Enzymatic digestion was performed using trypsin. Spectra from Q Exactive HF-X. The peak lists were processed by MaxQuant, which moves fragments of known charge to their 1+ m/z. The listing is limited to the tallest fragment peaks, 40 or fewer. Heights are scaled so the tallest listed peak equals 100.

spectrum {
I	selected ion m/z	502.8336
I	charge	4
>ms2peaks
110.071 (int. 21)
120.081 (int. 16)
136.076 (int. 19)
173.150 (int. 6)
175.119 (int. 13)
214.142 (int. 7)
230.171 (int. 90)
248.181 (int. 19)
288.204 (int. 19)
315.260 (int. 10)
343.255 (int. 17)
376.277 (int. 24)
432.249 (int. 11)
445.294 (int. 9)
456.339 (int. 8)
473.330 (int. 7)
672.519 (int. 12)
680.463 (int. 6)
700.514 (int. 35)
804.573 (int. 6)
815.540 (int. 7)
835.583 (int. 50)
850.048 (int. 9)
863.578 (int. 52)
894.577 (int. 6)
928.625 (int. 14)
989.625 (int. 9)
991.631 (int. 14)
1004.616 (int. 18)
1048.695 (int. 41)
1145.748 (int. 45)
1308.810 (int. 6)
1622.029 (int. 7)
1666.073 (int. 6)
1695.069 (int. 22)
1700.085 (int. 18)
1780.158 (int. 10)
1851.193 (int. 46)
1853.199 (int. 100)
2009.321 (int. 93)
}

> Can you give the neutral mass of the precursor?
The m/z less the proton mass (1.00728), all multiplied by 4, is 2007.305 Da.

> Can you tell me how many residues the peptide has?
9 amino acid residues.

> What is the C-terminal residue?
K = lysine.

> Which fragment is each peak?
- 376.277: y1
- 804.573: y3
- 1048.695: y5
- 1145.748: y6
- 1308.810: y7
- 1666.073: y8
- 343.255: b1
- 700.514: b2
- 863.578: b3
- 315.260: a1
- 672.519: a2
- 835.583: a3
- 120.081: imm F
- 136.076: imm Y
- 230.171: intact tag

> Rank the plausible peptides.
(tmt)-LK(tmt)YPPFAK(tmt)K(tmt)
Conf.: near certain

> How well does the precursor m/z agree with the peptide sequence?
The calculated m/z equals 502.8337; accordingly, the error equals -0.2 ppm.

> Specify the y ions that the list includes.
y1, y3, y5, y6, y7 and y8.